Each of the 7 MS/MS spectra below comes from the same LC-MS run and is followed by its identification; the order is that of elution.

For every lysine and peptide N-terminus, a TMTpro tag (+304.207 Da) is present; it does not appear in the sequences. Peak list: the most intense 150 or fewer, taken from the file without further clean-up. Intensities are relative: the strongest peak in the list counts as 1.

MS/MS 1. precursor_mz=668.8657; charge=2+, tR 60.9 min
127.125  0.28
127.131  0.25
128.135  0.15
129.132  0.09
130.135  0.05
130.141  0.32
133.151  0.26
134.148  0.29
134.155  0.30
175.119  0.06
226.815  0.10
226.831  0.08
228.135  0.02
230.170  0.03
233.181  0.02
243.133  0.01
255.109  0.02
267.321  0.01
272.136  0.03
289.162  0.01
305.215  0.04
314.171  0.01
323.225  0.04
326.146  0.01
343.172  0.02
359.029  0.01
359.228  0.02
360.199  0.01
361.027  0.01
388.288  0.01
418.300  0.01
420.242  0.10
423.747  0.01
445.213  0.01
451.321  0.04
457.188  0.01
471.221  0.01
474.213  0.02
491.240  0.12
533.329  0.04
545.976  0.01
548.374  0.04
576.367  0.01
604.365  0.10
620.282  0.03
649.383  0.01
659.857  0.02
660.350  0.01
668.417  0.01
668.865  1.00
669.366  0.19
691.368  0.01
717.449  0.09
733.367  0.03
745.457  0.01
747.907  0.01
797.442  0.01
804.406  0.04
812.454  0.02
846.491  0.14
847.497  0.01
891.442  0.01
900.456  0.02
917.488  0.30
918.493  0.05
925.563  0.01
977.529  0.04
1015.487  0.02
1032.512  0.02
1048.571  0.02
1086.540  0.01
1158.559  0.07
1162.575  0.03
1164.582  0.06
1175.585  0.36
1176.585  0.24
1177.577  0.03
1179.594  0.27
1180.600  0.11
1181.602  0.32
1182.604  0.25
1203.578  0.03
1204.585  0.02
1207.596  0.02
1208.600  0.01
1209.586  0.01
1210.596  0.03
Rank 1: DLALEMANR
Probability: 0.99
Monoisotopic mass: 1335.7141 Da
Mass error: +2.0 ppm
Bonds covered: 8 of 8
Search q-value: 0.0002
Labelled peaks: 668.865 prec++; 130.141 tag reporter; 917.488 y8; 134.155 tag reporter; 134.148 tag reporter; 127.125 tag reporter; 133.151 tag reporter; 127.131 tag reporter; 669.366 prec++ 13C; 128.135 tag reporter; 846.491 b5; 491.240 y4; 420.242 b1; 604.365 b3; 129.132 tag reporter; 717.449 b4; 175.119 y1; 130.135 tag reporter; 918.493 y8 13C; 305.215 intact tag; 533.329 b2; 804.406 y7; 977.529 b6; 272.136 y2-NH3; 620.282 y5; 733.367 y6; 1048.571 b7; 900.456 y8-NH3; 474.213 y4-NH3; 659.857 prec-H2O++; 343.172 y3-NH3; 660.350 prec-NH3++; 360.199 y3; 289.162 y2; 445.213 internal ALEM; 847.497 b5 13C; 576.367 a3; 314.171 internal ALE

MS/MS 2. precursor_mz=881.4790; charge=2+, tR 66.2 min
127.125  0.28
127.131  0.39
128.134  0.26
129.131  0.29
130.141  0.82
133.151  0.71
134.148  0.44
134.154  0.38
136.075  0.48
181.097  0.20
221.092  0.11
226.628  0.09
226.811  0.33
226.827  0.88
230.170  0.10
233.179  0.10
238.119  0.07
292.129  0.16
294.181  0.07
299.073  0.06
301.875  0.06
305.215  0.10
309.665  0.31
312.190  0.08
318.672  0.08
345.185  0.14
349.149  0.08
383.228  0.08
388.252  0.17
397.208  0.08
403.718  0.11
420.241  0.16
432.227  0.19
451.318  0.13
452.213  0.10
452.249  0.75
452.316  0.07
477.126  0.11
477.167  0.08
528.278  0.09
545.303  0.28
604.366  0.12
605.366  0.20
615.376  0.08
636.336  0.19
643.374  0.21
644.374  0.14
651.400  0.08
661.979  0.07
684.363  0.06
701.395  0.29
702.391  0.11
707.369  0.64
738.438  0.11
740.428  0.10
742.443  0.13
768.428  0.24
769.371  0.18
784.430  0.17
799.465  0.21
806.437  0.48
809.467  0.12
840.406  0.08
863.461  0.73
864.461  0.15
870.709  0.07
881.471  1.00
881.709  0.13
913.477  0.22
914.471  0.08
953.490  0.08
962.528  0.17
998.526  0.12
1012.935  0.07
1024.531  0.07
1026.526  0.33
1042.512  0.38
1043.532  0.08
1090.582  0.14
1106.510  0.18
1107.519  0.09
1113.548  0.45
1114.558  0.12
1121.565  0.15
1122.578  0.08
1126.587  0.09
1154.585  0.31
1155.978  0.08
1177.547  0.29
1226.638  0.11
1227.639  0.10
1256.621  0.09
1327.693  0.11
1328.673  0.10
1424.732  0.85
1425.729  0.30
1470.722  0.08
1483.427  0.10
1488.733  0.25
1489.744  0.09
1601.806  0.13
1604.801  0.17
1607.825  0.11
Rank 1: DSFDALASAEK
Probability: 0.90
Monoisotopic mass: 1760.9442 Da
Mass error: -0.4 ppm
Bonds covered: 7 of 10
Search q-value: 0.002
Labelled peaks: 130.141 tag reporter; 133.151 tag reporter; 134.148 tag reporter; 127.131 tag reporter; 134.154 tag reporter; 129.131 tag reporter; 127.125 tag reporter; 128.134 tag reporter; 636.336 b3-H2O; 769.371 b4; 420.241 b1; 451.318 y1; 809.467 y5; 738.438 y4; 305.215 intact tag; 953.490 b6; 651.400 y3; 840.406 b5; 1024.531 b7

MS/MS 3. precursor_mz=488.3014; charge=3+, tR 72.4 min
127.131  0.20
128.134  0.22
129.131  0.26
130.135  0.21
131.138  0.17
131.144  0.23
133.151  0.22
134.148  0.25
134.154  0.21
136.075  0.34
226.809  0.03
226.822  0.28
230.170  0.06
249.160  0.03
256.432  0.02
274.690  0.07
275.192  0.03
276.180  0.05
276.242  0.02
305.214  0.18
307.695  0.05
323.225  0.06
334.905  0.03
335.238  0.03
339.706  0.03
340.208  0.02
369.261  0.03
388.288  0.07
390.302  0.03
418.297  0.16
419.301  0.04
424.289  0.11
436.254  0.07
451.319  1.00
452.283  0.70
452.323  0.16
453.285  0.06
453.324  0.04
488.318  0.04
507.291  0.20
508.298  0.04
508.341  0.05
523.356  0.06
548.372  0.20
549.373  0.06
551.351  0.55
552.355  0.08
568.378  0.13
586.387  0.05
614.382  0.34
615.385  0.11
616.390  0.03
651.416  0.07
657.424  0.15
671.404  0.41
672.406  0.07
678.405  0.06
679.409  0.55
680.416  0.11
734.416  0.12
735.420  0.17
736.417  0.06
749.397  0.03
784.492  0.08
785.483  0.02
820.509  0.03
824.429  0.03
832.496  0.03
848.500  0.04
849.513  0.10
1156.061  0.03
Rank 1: FVQLGYK
Probability: 0.99
Monoisotopic mass: 1461.8841 Da
Mass error: -1.2 ppm
Bonds covered: 6 of 6
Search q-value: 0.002
Labelled peaks: 451.319 y1; 452.283 b1; 551.351 b2; 679.409 b3; 671.404 y3; 136.075 Imm-Y; 614.382 y2; 129.131 tag reporter; 134.148 tag reporter; 131.144 tag reporter; 133.151 tag reporter; 128.134 tag reporter; 130.135 tag reporter; 134.154 tag reporter; 127.131 tag reporter; 305.214 intact tag; 131.138 tag reporter; 452.323 y1 13C; 615.385 y2 13C; 680.416 b3 13C; 424.289 a1; 849.513 b5; 784.492 y4; 552.355 b2 13C; 651.416 a3; 672.406 y3 13C; 453.285 b1 13C; 523.356 a2; 307.695 y2++; 453.324 y1 13C2; 616.390 y2 13C2

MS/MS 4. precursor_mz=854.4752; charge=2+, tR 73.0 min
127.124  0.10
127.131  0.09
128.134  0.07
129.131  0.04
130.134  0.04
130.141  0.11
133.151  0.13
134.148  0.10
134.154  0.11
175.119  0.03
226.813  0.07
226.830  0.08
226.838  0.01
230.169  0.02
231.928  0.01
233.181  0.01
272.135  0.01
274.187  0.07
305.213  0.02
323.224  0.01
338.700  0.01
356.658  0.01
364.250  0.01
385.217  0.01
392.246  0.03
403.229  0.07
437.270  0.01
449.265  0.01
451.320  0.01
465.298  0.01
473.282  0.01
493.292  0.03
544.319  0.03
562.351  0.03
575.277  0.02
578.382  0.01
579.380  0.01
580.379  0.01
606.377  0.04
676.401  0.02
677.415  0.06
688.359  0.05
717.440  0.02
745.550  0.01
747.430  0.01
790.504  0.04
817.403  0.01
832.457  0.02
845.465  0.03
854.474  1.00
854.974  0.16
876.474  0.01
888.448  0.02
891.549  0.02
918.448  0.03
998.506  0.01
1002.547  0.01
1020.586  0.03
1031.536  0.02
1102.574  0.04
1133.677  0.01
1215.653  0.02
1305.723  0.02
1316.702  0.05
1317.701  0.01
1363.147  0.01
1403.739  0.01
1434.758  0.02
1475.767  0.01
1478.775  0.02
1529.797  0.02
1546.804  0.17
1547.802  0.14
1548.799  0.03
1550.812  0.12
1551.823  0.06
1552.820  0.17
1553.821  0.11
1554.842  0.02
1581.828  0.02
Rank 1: STIALTELGDEVR
Probability: 0.99
Monoisotopic mass: 1706.9375 Da
Mass error: -1.0 ppm
Bonds covered: 11 of 12
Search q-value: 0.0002
Labelled peaks: 854.474 prec++; 854.974 prec++ 13C; 133.151 tag reporter; 134.154 tag reporter; 130.141 tag reporter; 127.124 tag reporter; 134.148 tag reporter; 127.131 tag reporter; 403.229 y3; 128.134 tag reporter; 274.187 y2; 677.415 b4; 688.359 y6; 1316.702 y12; 129.131 tag reporter; 1102.574 y10; 606.377 b3; 130.134 tag reporter; 790.504 b5; 1020.586 b7; 175.119 y1; 392.246 b1; 918.448 y8; 493.292 b2; 845.465 prec-H2O++; 1305.723 b10; 1215.653 y11; 1031.536 y9; 305.213 intact tag; 575.277 y5; 1434.758 b11; 891.549 b6; 1133.677 b8; 817.403 y7; 465.298 a2; 1317.701 y12 13C; 578.382 a3; 364.250 a1; 385.217 y3-H2O

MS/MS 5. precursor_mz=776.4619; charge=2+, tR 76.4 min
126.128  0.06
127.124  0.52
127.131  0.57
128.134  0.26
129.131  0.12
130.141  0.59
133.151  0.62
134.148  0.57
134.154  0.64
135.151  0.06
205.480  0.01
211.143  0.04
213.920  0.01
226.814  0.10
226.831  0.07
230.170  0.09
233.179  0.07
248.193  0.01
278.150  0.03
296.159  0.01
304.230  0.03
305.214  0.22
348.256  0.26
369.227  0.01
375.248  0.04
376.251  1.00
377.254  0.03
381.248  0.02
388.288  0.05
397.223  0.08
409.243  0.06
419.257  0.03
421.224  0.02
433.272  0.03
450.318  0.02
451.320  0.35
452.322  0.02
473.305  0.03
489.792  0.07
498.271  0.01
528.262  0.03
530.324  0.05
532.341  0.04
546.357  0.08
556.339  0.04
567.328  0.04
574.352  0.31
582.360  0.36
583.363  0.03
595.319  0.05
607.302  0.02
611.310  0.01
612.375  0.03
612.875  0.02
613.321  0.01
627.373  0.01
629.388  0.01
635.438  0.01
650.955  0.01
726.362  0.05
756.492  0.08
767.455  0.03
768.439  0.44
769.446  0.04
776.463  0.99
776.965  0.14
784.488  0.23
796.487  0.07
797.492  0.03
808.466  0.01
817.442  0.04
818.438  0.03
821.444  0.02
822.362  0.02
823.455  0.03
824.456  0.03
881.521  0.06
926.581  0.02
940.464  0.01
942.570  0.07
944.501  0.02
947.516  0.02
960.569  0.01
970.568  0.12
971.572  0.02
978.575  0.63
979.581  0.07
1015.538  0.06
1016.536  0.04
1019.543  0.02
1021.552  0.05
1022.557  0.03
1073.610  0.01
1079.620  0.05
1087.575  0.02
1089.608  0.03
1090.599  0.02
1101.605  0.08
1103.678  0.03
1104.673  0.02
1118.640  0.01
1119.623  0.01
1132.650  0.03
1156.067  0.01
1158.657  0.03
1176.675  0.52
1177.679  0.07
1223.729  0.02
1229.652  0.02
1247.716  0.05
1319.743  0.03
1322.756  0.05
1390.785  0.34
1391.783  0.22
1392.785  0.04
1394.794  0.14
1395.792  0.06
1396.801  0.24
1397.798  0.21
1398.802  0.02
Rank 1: APTPLWMK
Probability: 0.99
Monoisotopic mass: 1550.9140 Da
Mass error: -3.1 ppm
Bonds covered: 7 of 7
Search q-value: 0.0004
Labelled peaks: 376.251 b1; 776.463 prec++; 134.154 tag reporter; 978.575 y5; 133.151 tag reporter; 130.141 tag reporter; 134.148 tag reporter; 127.131 tag reporter; 1176.675 y7; 127.124 tag reporter; 768.439 y3; 582.360 y2; 451.320 y1; 574.352 b3; 128.134 tag reporter; 348.256 a1; 784.488 b5; 305.214 intact tag; 776.965 prec++ 13C; 970.568 b6; 129.131 tag reporter; 756.492 a5; 397.223 internal PLW; 1101.605 b7; 546.357 a3; 489.792 y5++; 979.581 y5 13C; 1177.679 y7 13C; 942.570 a6; 126.128 tag reporter; 881.521 y4; 409.243 internal PTPL; 135.151 tag reporter; 595.319 internal PTPLW; 1079.620 y6; 726.362 internal PTPLWM; 211.143 internal PL; 769.446 y3 13C; 556.339 b3-H2O; 767.455 prec-H2O++; 377.254 b1 13C; 528.262 internal PLWM; 583.363 y2 13C; 1158.657 y7-H2O; 278.150 internal PTP-H2O; 473.305 b2; 452.322 y1 13C; 971.572 b6 13C; 1073.610 a7; 498.271 internal TPLW; 296.159 internal PTP

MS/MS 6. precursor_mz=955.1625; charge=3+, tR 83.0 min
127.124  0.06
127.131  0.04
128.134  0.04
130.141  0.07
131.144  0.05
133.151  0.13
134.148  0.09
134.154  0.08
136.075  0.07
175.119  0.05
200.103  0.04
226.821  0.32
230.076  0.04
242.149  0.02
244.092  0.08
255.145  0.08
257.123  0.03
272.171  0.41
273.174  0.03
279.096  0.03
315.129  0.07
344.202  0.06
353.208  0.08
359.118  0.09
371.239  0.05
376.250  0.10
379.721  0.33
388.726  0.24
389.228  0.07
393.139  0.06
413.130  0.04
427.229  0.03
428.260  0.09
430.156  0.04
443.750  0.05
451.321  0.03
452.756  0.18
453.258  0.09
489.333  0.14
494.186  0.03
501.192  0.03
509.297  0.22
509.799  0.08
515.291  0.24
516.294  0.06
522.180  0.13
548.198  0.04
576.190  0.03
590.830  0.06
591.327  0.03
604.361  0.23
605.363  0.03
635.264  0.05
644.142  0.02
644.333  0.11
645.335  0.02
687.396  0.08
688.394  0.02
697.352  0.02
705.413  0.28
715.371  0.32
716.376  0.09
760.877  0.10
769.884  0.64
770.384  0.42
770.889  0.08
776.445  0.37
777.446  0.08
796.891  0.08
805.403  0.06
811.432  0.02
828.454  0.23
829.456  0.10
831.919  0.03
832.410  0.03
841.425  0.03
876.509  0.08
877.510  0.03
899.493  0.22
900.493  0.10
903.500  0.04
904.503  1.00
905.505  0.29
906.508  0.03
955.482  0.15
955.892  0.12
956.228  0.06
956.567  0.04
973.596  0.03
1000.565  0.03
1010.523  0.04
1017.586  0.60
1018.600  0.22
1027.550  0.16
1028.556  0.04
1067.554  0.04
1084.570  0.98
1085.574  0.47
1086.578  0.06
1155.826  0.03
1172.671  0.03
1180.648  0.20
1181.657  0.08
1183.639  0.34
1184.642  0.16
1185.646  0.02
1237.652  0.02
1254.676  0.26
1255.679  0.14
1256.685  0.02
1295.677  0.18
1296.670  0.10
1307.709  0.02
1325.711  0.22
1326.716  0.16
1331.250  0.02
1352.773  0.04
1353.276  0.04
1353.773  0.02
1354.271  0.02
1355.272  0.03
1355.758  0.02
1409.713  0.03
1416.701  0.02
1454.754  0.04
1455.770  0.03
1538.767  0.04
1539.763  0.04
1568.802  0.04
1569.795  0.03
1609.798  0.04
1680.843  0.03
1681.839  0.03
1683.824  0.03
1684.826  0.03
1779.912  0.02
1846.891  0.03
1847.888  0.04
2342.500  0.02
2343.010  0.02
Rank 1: AIDTAQIYDNEAAVGQAIAESGVPR
Probability: 0.99
Monoisotopic mass: 2862.4684 Da
Mass error: -1.0 ppm
Bonds covered: 24 of 24
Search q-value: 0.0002
Labelled peaks: 904.503 b6; 1084.570 y11; 1017.586 b7; 1085.574 y11 13C; 272.171 y2; 776.445 b5; 1183.639 y12; 715.371 y7; 905.505 b6 13C; 705.413 b4; 1254.676 y13; 515.291 y5; 828.454 y8; 604.361 b3; 1325.711 y14; 899.493 y9; 1180.648 b8; 1295.677 b9; 1027.550 y10; 1184.642 y12 13C; 1326.716 y14 13C; 1255.679 y13 13C; 489.333 b2; 133.151 tag reporter; 522.180 internal YDNE; 644.333 y6; 376.250 b1; 1296.670 b9 13C; 900.493 y9 13C; 829.456 y8 13C; 716.376 y7 13C; 134.148 tag reporter; 428.260 y4; 359.118 internal DNE; 1181.657 b8 13C; 255.145 y2-NH3; 134.154 tag reporter; 687.396 b4-H2O; 777.446 b5 13C; 244.092 internal NE; 876.509 a6; 130.141 tag reporter; 315.129 internal NEA; 136.075 Imm-Y; 127.124 tag reporter; 393.139 internal YDN; 516.294 y5 13C; 1086.578 y11 13C2; 175.119 y1; 131.144 tag reporter; 371.239 y3; 1067.554 y11-NH3; 1028.556 y10 13C; 1538.767 b11; 200.103 internal AQ; 1568.802 y16; 127.131 tag reporter; 1609.798 b12; 430.156 internal DNEA; 128.134 tag reporter; 1847.888 y18 13C; 1010.523 y10-NH3; 230.076 internal DN; 1454.754 y15; 1539.763 b11 13C; 279.096 internal YD; 257.123 internal GQA; 1683.824 y17; 605.363 b3 13C; 1000.565 b7-NH3; 906.508 b6 13C2; 1455.770 y15 13C; 1409.713 b10; 1846.891 y18; 1569.795 y16 13C; 273.174 y2 13C; 1684.826 y17 13C; 1681.839 b13 13C; 877.510 a6 13C; 1680.843 b13; 645.335 y6 13C; 1185.646 y12 13C2; 811.432 y8-NH3; 242.149 internal QI; 1779.912 b14; 1256.685 y13 13C2; 1307.709 y14-H2O; 1237.652 y13-NH3; 688.394 b4-H2O 13C

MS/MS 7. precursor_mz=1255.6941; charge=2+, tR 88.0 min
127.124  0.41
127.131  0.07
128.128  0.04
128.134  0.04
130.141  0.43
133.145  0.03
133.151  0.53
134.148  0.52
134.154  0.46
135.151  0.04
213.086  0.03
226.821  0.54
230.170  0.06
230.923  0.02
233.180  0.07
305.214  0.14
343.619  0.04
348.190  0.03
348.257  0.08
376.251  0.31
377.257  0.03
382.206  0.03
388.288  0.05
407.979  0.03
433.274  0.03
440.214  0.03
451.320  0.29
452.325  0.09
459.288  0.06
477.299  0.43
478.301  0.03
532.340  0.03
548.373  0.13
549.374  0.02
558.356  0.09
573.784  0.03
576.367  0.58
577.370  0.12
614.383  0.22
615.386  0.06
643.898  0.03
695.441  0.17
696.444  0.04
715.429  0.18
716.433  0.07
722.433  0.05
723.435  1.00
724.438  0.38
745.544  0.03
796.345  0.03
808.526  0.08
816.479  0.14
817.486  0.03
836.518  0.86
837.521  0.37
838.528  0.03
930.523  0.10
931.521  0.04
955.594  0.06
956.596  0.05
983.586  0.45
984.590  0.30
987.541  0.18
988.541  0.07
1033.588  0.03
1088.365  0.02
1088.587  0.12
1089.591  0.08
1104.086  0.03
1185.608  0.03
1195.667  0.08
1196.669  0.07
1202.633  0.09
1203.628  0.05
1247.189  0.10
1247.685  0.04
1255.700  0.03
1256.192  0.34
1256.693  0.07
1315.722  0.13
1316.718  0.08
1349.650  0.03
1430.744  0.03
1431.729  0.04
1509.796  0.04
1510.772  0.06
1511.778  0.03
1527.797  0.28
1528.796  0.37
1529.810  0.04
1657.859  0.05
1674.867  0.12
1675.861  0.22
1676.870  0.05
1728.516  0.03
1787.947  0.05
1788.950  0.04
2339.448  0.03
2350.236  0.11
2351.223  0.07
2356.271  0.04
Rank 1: ATVFIFPDLNTGNTTYK
Probability: 0.99
Monoisotopic mass: 2509.3714 Da
Mass error: +0.9 ppm
Bonds covered: 16 of 16
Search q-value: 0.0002
Labelled peaks: 723.435 b4; 836.518 b5; 576.367 b3; 133.151 tag reporter; 134.148 tag reporter; 134.154 tag reporter; 983.586 b6; 477.299 b2; 130.141 tag reporter; 127.124 tag reporter; 724.438 b4 13C; 837.521 b5 13C; 1528.796 y11 13C; 376.251 b1; 984.590 b6 13C; 451.320 y1; 1527.797 y11; 614.383 y2; 1675.861 y12 13C; 987.541 y6; 715.429 y3; 695.441 a4; 305.214 intact tag; 816.479 y4; 1315.722 y9; 548.373 a3; 1088.587 y7; 1674.867 y12; 577.370 b3 13C; 1247.189 prec-NH3++; 930.523 y5; 1202.633 y8; 558.356 b3-H2O; 452.325 y1 13C; 348.257 a1; 1195.667 b8; 1089.591 y7 13C; 1316.718 y9 13C; 808.526 a5; 1196.669 b8 13C; 988.541 y6 13C; 716.433 y3 13C; 127.131 tag reporter; 615.386 y2 13C; 1510.772 y11-NH3; 955.594 a6; 459.288 b2-H2O; 1787.947 y13; 1203.628 y8 13C; 956.596 a6 13C; 1676.870 y12 13C2; 931.521 y5 13C; 1788.950 y13 13C; 135.151 tag reporter; 1529.810 y11 13C2; 696.444 a4 13C; 1509.796 y11-H2O; 1247.685 prec-NH3++ 13C; 128.134 tag reporter; 128.128 tag reporter; 1255.700 prec++; 133.145 tag reporter; 1185.608 y8-NH3; 1430.744 y10; 838.528 b5 13C2; 1511.778 y11-NH3 13C; 348.190 internal TVF; 478.301 b2 13C; 440.214 internal PDLN; 817.486 y4 13C; 377.257 b1 13C; 213.086 internal PD; 549.374 a3 13C

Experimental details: Enzyme: trypsin. Source instrument: Orbitrap Fusion Lumos.